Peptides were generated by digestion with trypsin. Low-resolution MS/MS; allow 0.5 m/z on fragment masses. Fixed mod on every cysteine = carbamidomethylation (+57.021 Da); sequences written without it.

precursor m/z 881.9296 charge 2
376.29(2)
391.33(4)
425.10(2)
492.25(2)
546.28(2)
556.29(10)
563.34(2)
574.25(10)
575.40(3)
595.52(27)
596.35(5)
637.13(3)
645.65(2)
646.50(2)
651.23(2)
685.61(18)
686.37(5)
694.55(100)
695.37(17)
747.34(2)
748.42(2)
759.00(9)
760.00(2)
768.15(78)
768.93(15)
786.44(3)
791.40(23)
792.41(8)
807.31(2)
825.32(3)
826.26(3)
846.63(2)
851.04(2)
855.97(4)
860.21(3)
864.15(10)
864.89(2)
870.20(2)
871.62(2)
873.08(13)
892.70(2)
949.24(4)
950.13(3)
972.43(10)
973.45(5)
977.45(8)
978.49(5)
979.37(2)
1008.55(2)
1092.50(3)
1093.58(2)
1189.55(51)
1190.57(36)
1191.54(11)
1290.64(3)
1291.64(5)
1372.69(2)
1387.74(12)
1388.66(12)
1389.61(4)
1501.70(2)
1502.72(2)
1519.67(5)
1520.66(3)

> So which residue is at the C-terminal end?
Lysine, K.

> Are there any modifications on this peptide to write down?
Negative.

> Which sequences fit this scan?
LDFPTPDWPMATFPK
Assignment confidence: 99%

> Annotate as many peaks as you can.
* 694.55 = y12^2 or y6
* 768.15 = y13^2
* 1189.55 = y10
* 1190.57 = y10 M+1
* 595.52 = y10^2
* 791.40 = y7
* 685.61 = y12-H2O^2
* 873.08 = p-H2O^2
* 1388.66 = y12 M+1
* 1387.74 = y12
* 574.25 = b5
* 972.43 = b8
* 556.29 = b5-H2O
* 759.00 = y13-H2O^2
* 977.45 = y8
* 792.41 = y7 M+1
* 978.49 = y8 M+1
* 973.45 = b8 M+1
* 1519.67 = b13
* 391.33 = y3
* 786.44 = b7
* 1290.64 = y11
* 1520.66 = b13 M+1
* 825.32 = y14^2
* 575.40 = b5 M+1
* 1092.50 = y9
* 1372.69 = b12
* 376.29 = b3
* 1093.58 = y9 M+1
* 492.25 = y4
* 1501.70 = b13-H2O
* 1502.72 = b13-H2O M+1
* 563.34 = y5

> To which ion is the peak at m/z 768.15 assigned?
Peak m/z 768.15 -> y13^2: the last 13 residues (FPTPDWPMATFPK), charge 2+.

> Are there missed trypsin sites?
None.

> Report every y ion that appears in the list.
y3, y4, y5, y7, y8, y9, y10, y11, y12, y13 and y14.

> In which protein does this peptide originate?
(S)-3-amino-2-methylpropionate transaminase (CGI_10025808, K1QXS3), residues 178 to 192; number of other genes with the same peptide: 1.